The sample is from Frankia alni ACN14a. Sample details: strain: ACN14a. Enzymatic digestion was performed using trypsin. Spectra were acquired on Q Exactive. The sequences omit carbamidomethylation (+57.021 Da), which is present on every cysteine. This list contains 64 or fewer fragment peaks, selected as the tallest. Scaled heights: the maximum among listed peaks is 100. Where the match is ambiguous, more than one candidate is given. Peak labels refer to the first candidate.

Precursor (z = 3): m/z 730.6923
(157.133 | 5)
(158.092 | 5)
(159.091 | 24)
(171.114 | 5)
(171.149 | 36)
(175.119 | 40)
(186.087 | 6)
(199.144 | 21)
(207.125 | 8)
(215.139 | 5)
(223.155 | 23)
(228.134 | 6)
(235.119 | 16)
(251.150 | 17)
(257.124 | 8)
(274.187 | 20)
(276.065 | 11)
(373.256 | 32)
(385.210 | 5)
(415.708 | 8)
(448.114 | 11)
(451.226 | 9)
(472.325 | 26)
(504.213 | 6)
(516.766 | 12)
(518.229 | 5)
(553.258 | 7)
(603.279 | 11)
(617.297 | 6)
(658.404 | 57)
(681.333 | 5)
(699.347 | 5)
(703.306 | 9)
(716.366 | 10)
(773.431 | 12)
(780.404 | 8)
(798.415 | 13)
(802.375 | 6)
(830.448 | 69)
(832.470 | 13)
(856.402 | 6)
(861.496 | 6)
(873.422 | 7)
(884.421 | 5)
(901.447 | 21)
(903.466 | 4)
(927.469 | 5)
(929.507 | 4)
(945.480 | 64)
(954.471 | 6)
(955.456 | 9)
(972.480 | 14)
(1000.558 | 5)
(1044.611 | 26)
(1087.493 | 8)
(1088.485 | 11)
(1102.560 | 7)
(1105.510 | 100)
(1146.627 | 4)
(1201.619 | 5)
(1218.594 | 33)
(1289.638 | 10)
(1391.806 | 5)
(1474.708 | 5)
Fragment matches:
| m/z | ion |
|---|---|
| 175.12 | y1 |
| 274.19 | y2 |
| 373.26 | y3 |
| 472.33 | y4 |
| 658.40 | y5 |
| 773.43 | y6 |
| 830.45 | y7 |
| 945.48 | y8 |
| 1105.51 | y9 |
| 553.26 | y9²⁺ |
| 1218.59 | y10 |
| 1289.64 | y11 |
| 1474.71 | y13 |
| 199.14 | b2 |
| 385.21 | b4 |
| 603.28 | b6 |
| 716.37 | b7 |
| 901.45 | b9 |
| 972.48 | b10 |
| 158.09 | y1-NH3 |
| 927.47 | y8-H2O |
| 1087.49 | y9-H2O |
| 1088.49 | y9-NH3 |
| 884.42 | b9-NH3 |
| 954.47 | b10-H2O |
| 955.46 | b10-NH3 |
| 171.15 | a2 |
| 186.09 | internal NA |
| 228.13 | internal IN |
| 257.12 | internal NAA |
| 276.07 | internal CD |
| 448.11 | internal CDGD |
| 159.09 | immonium W |
Match: VVGESMINAAICDGDWVVVR (prob. 99%)
Chemical formula: C94H152N26O30S2
Calculated mass: 2189.0609 Da
Protein: LexA repressor (lexA, Q0RDY1)
Residues the ladder does not order: G3-E4, S5-M6, N8-A9